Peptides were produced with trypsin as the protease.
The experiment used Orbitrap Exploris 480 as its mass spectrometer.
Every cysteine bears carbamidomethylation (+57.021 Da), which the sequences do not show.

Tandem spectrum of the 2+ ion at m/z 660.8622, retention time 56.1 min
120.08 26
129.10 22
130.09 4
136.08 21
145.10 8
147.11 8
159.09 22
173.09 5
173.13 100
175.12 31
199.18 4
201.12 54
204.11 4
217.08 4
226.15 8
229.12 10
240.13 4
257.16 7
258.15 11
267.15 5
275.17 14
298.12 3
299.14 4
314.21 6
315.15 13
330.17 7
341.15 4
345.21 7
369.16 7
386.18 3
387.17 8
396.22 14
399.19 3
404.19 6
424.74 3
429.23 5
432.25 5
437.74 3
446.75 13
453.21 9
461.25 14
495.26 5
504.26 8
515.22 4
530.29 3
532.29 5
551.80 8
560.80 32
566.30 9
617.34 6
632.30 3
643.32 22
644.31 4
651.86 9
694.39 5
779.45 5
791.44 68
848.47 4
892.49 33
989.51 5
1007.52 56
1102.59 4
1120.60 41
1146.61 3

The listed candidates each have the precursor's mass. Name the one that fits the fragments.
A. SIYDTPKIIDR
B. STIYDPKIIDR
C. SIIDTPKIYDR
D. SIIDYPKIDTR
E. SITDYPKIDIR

The answer is C.

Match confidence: very strong
Peaks accounted for:
- y(1), 175.12
- y(3), 453.21
- y(4), 566.30
- y(5), 694.39
- y(6), 791.44
- y(6)²⁺, 396.22
- y(7), 892.49
- y(7)²⁺, 446.75
- y(8), 1007.52
- y(8)²⁺, 504.26
- y(9), 1120.60
- y(9)²⁺, 560.80
- b(2), 201.12
- b(3), 314.21
- b(4), 429.23
- b(5), 530.29
- b(10), 1146.61
- y(7)-H2O²⁺, 437.74
- y(8)-H2O, 989.51
- y(8)-H2O²⁺, 495.26
- y(9)-H2O, 1102.59
- y(9)-H2O²⁺, 551.80
- a(2), 173.13
- prec-H2O²⁺, 651.86
- int. DT, 217.08
- int. PK, 226.15
- int. ID, 229.12
- int. IDT, 330.17
- imm. Y, 136.08